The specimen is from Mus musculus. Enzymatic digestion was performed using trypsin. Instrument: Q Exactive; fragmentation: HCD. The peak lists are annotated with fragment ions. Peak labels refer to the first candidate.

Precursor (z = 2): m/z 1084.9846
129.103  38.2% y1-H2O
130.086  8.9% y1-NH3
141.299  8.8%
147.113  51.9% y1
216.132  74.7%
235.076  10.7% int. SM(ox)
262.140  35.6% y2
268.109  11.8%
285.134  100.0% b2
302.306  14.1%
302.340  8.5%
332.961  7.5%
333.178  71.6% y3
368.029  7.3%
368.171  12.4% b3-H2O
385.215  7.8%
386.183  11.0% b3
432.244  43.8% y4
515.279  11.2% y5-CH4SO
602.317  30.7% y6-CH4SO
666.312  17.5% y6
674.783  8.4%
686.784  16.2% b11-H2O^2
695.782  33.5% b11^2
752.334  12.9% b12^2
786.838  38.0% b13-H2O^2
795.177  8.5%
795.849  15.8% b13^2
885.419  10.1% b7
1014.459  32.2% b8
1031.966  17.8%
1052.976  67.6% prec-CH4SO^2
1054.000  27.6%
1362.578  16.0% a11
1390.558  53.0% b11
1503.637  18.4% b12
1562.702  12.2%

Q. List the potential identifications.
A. {"FHTVRDEEC(cam)SELSM(ox)VADK": 0.99}

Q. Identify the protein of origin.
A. Major urinary protein 11 (Mup11, P04938), residues 75 to 92; number of other genes with the same peptide: 10.